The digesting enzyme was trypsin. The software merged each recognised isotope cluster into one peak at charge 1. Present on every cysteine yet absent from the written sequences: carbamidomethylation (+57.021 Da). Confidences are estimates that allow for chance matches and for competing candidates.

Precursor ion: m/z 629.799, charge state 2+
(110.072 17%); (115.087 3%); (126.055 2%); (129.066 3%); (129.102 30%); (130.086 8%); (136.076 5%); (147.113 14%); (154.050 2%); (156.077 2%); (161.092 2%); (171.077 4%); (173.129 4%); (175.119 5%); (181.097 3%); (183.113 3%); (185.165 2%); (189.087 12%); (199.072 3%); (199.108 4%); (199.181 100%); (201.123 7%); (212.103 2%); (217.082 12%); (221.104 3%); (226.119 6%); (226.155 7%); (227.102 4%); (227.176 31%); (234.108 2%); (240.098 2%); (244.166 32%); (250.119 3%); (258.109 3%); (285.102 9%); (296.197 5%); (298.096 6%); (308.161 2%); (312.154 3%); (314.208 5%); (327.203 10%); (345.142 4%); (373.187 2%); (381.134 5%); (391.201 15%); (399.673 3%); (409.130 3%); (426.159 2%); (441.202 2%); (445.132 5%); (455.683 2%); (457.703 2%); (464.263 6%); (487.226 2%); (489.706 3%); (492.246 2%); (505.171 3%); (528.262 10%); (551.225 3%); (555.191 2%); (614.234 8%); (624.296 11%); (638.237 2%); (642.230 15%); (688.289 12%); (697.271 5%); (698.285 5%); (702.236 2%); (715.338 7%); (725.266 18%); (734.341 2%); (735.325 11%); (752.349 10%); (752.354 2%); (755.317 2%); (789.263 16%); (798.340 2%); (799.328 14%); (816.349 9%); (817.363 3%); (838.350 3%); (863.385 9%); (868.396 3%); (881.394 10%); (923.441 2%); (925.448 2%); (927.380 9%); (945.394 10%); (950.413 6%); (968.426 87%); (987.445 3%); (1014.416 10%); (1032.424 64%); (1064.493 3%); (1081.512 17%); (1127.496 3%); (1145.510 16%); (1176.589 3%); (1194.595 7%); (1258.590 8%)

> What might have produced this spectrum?
LLSEQCHM[Oxidation]PK (confident)

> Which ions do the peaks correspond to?
* 110.072 = imm(H)
* 129.102 = y1-H2O
* 130.086 = y1-NH3
* 147.113 = y1
* 173.129 = internal LS-CO
* 183.113 = internal LS-H2O
* 189.087 = internal SE-CO
* 199.072 = internal SE-H2O
* 199.181 = a2
* 201.123 = internal LS
* 217.082 = internal SE
* 226.155 = y2-H2O
* 227.176 = b2
* 240.098 = internal EQ-H2O
* 244.166 = y2
* 258.109 = internal EQ
* 285.102 = internal HM[Oxidation]
* 296.197 = b3-H2O
* 298.096 = internal CH
* 314.208 = b3
* 327.203 = y3-CH4SO
* 345.142 = internal SEQ
* 391.201 = y3
* 445.132 = internal CHM[Oxidation]
* 464.263 = y4-CH4SO
* 505.171 = internal SEQC
* 528.262 = y4
* 624.296 = y5-CH4SO
* 688.289 = y5
* 752.349 = y6-CH4SO
* 799.328 = y6-NH3
* 816.349 = y6
* 868.396 = b7
* 881.394 = y7-CH4SO
* 927.380 = y7-H2O
* 945.394 = y7
* 968.426 = y8-CH4SO
* 1014.416 = y8-H2O
* 1032.424 = y8
* 1081.512 = y9-CH4SO
* 1127.496 = y9-H2O
* 1145.510 = y9
* 1258.590 = p